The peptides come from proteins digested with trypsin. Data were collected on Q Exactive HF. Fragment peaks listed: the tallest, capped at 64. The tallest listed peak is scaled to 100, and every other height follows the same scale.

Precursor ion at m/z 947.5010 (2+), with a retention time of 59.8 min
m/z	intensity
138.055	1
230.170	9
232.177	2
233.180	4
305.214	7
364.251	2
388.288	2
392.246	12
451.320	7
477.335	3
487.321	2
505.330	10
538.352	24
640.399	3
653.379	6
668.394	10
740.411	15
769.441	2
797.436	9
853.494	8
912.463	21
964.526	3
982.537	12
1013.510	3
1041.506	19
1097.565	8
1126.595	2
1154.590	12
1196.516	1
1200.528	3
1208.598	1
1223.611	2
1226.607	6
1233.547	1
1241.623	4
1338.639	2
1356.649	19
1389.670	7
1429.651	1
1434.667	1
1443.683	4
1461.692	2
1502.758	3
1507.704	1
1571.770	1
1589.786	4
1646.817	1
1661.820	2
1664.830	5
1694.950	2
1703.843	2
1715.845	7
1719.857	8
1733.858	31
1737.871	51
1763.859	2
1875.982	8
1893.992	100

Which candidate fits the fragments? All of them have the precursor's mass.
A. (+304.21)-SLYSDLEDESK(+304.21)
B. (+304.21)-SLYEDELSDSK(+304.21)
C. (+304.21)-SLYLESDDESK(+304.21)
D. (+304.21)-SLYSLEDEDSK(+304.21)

B fits best. b and y ions that find a matching peak: 10 for A, 20 for B, 10 for C and 12 for D.

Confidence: 0.99
Peaks accounted for:
305.214	whole tag
364.251	a1
392.246	b1
451.320	y1
477.335	a2
487.321	b2-H2O
505.330	b2
538.352	y2
640.399	a3
653.379	y3
668.394	b3
740.411	y4
769.441	a4
797.436	b4
853.494	y5
912.463	b5
964.526	y6-H2O
982.537	y6
1013.510	a6
1041.506	b6
1097.565	y7
1126.595	a7
1154.590	b7
1208.598	y8-H2O
1223.611	b8-H2O
1226.607	y8
1241.623	b8
1338.639	b9-H2O
1356.649	b9
1389.670	y9
1443.683	b10
1502.758	y10
1893.992	precursor